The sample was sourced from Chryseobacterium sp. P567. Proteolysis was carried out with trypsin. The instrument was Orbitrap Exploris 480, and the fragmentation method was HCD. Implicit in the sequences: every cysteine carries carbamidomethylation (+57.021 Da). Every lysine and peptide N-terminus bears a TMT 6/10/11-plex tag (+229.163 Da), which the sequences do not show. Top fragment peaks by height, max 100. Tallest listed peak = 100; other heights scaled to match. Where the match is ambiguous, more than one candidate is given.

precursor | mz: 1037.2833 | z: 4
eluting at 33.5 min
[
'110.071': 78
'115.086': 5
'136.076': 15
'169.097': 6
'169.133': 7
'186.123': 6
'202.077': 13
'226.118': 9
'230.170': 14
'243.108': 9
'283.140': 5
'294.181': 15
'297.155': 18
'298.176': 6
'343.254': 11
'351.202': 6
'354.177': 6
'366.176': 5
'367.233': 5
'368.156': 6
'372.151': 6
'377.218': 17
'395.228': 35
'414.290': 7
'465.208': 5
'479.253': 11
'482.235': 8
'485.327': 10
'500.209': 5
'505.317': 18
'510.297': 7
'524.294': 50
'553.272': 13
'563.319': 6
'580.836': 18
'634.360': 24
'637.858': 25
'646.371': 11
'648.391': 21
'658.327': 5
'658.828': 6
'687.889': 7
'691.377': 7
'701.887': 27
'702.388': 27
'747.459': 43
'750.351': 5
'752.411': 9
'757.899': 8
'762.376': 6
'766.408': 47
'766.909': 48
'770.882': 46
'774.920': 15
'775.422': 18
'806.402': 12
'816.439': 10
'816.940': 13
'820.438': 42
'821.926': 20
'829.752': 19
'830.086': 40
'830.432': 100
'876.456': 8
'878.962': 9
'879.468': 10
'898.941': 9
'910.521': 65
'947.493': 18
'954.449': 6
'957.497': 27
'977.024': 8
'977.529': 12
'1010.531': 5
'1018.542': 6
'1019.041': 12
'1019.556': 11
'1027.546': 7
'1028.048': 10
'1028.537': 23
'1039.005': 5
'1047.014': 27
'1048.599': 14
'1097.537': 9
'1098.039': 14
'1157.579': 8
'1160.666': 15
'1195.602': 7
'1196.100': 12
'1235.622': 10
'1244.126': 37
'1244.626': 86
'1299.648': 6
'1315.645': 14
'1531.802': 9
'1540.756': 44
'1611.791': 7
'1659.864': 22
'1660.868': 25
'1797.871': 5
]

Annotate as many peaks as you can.
110.071 → imm(H)
136.076 → imm(Y)
169.097 → internal PA
226.118 → internal QP
230.170 → cleaved tag
243.108 → internal NQ
283.140 → internal PQG
294.181 → internal PPV
297.155 → internal PAQ
298.176 → internal PVT
343.254 → b1
354.177 → internal PAQG
372.151 → internal NQE
395.228 → internal PPVT
414.290 → b2
479.253 → y5^2
482.235 → internal PAQGGA
485.327 → b3
500.209 → internal NQEQ
505.317 → y2
524.294 → b7^2
563.319 → internal PPVTPA
580.836 → b8^2
634.360 → y3
637.858 → b9^2
648.391 → b4
658.327 → y9^2
658.828 → y9^2+i
701.887 → b10^2
702.388 → b10^2+i
747.459 → b5
757.899 → b11-17^2
762.376 → y11-17^2
766.408 → b11^2
766.909 → b11^2+i
770.882 → y11^2
806.402 → y12^2
820.438 → y4
821.926 → b12-17^2
829.752 → y22^3
830.086 → y22^3+i
830.432 → b12^2
878.962 → b13^2
879.468 → b13^2+i
898.941 → y15^2
910.521 → b6
954.449 → y16-17^2
957.497 → y5
977.024 → b15^2
977.529 → b15^2+i
1010.531 → y6-18
1018.542 → b16-18^2
1019.041 → b16-17^2
1027.546 → b16^2
1028.048 → b16^2+i
1028.537 → y6
1047.014 → y18^2
1097.537 → y19^2
1098.039 → y19^2+i
1157.579 → y7
1160.666 → b8
1195.602 → y21^2
1196.100 → y21^2+i
1235.622 → y22-17^2
1244.126 → y22^2
1244.626 → y22^2+i
1299.648 → y23-17^2
1315.645 → y9
1531.802 → b11
1540.756 → y11
1611.791 → y12
1659.864 → b12
1660.868 → b12+i

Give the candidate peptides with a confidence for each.
IAAYVYHINQEQPPVTPAQGGAAPQGTEAHWEKE [very strong]